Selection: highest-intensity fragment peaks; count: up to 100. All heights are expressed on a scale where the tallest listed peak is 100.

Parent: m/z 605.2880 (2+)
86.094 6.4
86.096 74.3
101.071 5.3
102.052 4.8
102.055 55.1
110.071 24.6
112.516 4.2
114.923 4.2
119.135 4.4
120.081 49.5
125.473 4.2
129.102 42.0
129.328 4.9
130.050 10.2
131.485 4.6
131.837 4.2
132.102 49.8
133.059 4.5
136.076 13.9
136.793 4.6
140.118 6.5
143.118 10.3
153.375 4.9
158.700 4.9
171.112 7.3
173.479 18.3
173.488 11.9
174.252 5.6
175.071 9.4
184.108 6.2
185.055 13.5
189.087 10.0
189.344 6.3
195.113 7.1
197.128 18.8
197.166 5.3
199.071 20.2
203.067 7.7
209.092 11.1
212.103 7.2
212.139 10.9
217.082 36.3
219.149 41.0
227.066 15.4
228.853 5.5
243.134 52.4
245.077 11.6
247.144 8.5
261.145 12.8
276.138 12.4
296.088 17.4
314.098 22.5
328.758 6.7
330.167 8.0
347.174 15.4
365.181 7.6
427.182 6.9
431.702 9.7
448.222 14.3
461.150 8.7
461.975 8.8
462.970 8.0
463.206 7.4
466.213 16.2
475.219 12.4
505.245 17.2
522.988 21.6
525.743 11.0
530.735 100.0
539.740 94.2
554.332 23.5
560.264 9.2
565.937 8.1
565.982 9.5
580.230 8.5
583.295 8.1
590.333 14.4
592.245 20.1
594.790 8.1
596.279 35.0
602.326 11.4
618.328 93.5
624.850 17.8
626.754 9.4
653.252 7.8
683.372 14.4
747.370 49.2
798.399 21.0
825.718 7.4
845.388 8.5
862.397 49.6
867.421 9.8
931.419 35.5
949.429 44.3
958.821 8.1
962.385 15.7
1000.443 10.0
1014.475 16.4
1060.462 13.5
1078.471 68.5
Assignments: 132.102 y1 +L, 261.145 y2 +E, 463.206 y4 +DS, 592.245 y5 +E, 276.138 b2 +KM(ox), 347.174 b3 +A, 448.222 b4 +T, 505.245 b5 +G, 618.328 b6 +I, 747.370 b7 +E, 862.397 b8 +D, 431.702 b8 2+, 949.429 b9 +S, 475.219 b9 2+, 1078.471 b10 +E, 539.740 b10 2+, 243.134 y2-H2O, 330.167 y3-H2O, 845.388 y8-H2O, 212.139 b2-CH4SO, 554.332 b6-CH4SO, 683.372 b7-CH4SO, 365.181 b7-H2O 2+, 798.399 b8-CH4SO, 931.419 b9-H2O, 466.213 b9-H2O 2+, 1014.475 b10-CH4SO, 1060.462 b10-H2O, 530.735 b10-H2O 2+, 590.333 a6, 596.279 prec-H2O 2+, 143.118 internal GI-CO, 171.112 internal GI, 175.071 internal DS-CO, 185.055 internal DS-H2O, 189.087 internal SE-CO, 199.071 internal SE-H2O, 203.067 internal DS, 217.082 internal SE, 227.066 internal ED-H2O, 245.077 internal ED, 461.150 internal EDSE, 86.096 immonium L/I, 102.055 immonium E
Best hit: KM(ox)ATGIEDSEL
Confidence in the match: almost certain
Next best: none found
PTMs: oxidation on M2
Molecular formula: C49H84N12O21S
Theoretical neutral mass: 1208.5595 Da
Taxon: Homo sapiens
Observed mass: 1208.561 Da

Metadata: The sample is from Homo sapiens. The sample: run type: fraction series; strain: SK-N-MC expressing HLA-A*02:01; material: cells; health: Ewing sarcoma; treatment: interferon gamma; dose: 100 IU/mL; time: 24 h; extract: HLA class I peptides (bb7.2 immunoprecipitation); fraction: 6. Measurement was carried out with no protease digestion. Note that the data were acquired on Orbitrap Fusion with HCD fragmentation.